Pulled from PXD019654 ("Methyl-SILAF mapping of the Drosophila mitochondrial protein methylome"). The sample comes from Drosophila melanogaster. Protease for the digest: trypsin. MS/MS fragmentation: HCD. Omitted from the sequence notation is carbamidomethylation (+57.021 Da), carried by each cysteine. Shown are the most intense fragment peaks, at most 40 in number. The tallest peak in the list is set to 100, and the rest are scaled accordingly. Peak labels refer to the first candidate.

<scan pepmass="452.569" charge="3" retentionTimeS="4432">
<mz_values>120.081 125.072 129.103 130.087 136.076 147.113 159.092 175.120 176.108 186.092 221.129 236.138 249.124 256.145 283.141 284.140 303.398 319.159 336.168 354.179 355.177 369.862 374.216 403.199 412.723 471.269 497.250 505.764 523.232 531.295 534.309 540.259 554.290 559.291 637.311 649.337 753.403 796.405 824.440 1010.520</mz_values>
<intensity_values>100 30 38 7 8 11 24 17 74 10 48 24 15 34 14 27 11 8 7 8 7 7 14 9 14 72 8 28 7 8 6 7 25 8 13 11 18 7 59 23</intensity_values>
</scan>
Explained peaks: 175.120 y1 +R | 374.216 y3 +AQ | 471.269 y4 +P | 236.138 y4^2 | 753.403 y7 +N[Ammonia-loss]GK | 824.440 y8 +A | 412.723 y8^2 | 1010.520 y9 +W | 505.764 y9^2 | 554.290 y10^2 +P | 369.862 y10^3 | 249.124 b2 +FT | 497.250 y9-17^2 | 221.129 a2 | 256.145 int(PW-28) | 283.141 int(N[Ammonia-loss]GK) | 284.140 int(PW) | 354.179 int(AN[Ammonia-loss]GK) | 355.177 int(PWA) | 637.311 int(PWAN[Ammonia-loss]GK) | 120.081 F immonium | 159.092 W immonium
Candidates:
1. FTPWAN[Ammonia-loss]GKPAQR (prob. 0.75)
2. something else (prob. 0.25)
Neutral mass: 1354.685 Da